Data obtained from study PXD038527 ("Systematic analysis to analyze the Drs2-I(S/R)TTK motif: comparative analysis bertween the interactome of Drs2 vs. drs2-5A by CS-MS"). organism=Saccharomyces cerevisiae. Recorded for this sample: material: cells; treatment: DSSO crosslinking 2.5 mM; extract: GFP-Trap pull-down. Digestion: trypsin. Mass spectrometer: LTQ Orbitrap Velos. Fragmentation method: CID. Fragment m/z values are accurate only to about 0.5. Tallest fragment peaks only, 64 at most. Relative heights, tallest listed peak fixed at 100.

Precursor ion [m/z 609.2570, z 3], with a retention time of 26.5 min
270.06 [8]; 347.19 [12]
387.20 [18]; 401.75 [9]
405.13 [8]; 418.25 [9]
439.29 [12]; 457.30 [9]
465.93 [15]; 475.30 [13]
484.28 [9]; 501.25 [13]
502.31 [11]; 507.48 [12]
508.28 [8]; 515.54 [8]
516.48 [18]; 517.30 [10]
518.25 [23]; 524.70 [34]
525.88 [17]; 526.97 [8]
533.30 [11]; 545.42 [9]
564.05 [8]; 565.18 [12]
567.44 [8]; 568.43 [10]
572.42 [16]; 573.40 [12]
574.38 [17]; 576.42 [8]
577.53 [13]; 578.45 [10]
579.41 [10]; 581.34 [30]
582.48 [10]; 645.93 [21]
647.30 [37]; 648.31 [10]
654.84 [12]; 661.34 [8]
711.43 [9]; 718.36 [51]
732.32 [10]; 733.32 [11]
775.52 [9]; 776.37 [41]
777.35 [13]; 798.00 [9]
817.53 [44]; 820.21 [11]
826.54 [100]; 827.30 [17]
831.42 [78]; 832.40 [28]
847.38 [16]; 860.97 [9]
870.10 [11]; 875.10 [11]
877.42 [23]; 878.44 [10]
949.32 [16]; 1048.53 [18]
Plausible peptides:
1) SSGSRDDDETEELEEK (confidence 0.99)
Error: -0.3 ppm; Bond coverage: 9 of 15; Source protein: Uncharacterized membrane protein TOS7 (TOS7, Q08157); Species: Saccharomyces cerevisiae; Stretches of unproven order: S4-D8, E14-K16
Ions assigned: 405.13 (y3) | 518.25 (y4) | 647.30 (y5) | 776.37 (y6) | 877.42 (y7) | 439.29 (y7++) | 798.00 (y13++) | 826.54 (y14++) | 870.10 (y15++) | 820.21 (b8) | 949.32 (b9) | 654.84 (b12++) | 711.43 (b13++) | 387.20 (y3-H2O) | 501.25 (y4-NH3) | 817.53 (y14-H2O++) | 401.75 (b8-H2O++) | 581.34 (b11-H2O++) | 831.42 (b15-H2O++) | 475.30 (b5 or b9++) | 648.31 (y5 iso1) | 777.35 (y6 iso1) | 878.44 (y7 iso1)